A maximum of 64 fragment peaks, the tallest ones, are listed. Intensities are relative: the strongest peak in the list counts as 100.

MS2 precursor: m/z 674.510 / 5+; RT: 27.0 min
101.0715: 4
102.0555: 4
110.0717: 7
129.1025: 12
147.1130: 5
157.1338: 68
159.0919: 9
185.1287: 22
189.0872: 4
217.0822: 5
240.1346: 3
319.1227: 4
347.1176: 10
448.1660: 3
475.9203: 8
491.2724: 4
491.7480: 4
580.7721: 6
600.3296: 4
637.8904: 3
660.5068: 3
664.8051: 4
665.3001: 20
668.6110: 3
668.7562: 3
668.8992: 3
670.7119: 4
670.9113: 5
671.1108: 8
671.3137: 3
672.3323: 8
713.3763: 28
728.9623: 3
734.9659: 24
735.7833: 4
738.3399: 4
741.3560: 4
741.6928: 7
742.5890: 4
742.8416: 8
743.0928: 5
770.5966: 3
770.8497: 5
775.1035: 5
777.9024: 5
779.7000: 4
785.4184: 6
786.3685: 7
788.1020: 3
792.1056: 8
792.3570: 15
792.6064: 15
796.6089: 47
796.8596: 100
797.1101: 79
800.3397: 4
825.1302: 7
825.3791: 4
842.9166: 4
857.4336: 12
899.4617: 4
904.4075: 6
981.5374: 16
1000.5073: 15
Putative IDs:
1) ALSEEKDEEDGEN(+0.98)AHPYRNSDPVIGTHTEK | likely, 80%
2) ALSEEKDEEDGENAHPYRNSDPVIGTHTEK isolated at M+1 | long shot, 10%
Taxon: Homo sapiens
Measured neutral mass: 3367.514 Da
Marked peaks, assuming the first:
a2	157.1338
b2	185.1287
y9	981.5374
y15(2+)	857.4336
y1-H2O	129.1025
y6	672.3323
precursor-NH3(5+)	671.1108
immonium H	110.0717
y20(3+)	741.6928
y24(3+)	904.4075
y7	785.4184
precursor-H2O(5+)	670.9113
y1	147.1130
y9(2+)	491.2724
immonium E	102.0555
precursor-NH3(5+)+i	671.3137

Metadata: The sample analysed here came from Homo sapiens. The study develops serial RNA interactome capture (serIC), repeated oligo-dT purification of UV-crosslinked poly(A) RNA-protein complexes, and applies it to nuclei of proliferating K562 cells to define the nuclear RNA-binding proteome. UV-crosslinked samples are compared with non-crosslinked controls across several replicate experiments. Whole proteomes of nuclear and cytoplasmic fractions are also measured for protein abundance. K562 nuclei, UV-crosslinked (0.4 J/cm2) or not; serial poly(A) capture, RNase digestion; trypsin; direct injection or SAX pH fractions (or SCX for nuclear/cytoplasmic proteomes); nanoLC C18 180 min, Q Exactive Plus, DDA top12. Conditions of this sample: strain: K562; material: cytoplasmic fraction; extract: total protein; method: nanoLC-MS/MS Q Exactive Plus, data-dependent; fraction: unfractionated. Peptides were generated by digestion with trypsin. The method of fragmentation was HCD.